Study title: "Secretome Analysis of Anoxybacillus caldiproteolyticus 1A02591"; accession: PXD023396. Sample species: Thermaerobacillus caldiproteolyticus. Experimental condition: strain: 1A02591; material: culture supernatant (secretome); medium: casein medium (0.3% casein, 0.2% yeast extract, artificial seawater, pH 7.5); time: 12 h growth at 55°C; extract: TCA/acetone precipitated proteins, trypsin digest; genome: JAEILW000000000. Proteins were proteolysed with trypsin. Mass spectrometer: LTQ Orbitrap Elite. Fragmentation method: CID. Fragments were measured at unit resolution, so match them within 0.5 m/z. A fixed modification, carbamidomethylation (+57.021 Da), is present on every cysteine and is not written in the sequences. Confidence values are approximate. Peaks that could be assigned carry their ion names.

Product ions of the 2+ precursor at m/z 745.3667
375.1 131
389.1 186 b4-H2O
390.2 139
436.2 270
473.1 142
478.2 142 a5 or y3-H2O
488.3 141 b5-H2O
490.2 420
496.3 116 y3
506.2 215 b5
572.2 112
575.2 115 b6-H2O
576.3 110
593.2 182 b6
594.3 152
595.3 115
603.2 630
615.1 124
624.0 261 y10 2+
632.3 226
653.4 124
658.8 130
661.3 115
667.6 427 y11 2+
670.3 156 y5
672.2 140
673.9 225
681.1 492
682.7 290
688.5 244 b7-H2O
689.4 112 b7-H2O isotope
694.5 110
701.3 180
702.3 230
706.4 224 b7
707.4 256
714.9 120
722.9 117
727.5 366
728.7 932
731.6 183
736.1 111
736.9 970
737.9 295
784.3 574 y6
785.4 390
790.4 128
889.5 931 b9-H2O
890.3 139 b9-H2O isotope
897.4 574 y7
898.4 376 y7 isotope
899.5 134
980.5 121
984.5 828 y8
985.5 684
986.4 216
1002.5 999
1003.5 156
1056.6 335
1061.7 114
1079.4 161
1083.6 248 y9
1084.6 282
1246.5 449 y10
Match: GVSYVSINSSYWK (0.99)
Mods: none
Theoretical neutral mass: 1488.7249 Da
Precursor mass error: -4.1 ppm
Backbone bonds with an ion: 8 of 12
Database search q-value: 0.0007
Measured neutral mass: 1488.719 Da
Residues the ladder does not order: G1-V2, Y11-K13